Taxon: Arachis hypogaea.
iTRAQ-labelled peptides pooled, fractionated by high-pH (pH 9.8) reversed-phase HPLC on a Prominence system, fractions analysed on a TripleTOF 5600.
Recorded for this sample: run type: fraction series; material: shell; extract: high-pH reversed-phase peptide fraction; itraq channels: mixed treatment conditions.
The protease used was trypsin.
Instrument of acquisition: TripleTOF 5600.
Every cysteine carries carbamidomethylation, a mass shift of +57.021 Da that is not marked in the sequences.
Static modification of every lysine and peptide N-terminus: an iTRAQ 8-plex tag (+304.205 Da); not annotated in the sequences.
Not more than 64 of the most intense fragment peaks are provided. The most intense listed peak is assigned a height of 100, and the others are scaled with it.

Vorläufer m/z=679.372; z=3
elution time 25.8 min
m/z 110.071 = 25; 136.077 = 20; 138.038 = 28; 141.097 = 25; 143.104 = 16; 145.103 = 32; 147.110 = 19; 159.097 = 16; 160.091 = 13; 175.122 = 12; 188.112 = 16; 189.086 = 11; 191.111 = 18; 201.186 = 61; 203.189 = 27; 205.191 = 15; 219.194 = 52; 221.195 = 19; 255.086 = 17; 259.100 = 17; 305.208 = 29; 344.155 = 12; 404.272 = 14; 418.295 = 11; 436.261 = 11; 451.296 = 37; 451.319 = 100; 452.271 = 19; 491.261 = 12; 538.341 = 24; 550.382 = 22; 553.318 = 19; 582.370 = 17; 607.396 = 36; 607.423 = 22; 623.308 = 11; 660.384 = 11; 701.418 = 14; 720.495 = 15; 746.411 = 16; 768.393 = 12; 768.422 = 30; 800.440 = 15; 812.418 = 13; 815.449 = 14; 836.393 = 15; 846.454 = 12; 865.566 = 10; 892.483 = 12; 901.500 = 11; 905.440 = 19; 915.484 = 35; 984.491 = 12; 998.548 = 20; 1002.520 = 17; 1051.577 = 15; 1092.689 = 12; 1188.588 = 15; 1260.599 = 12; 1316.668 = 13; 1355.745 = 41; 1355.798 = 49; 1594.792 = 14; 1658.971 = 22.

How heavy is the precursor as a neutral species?
From (m/z − 1.00728) × 3 we get 2035.094 Da.

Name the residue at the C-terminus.
The residue is lysine (K).

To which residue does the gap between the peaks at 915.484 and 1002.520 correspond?
Between the peaks lies a gap of 87.036, matching serine (S), for which the residue mass is 87.032.

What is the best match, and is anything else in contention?
FTSQFSEGQLGVK, probability 99%

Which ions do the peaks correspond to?
y1 +K (451.319), y2 +V (550.382), y4 +LG (720.495), b4 (768.422), b5 +F (915.484), b6 +S (1002.520), b8 +EG (1188.588)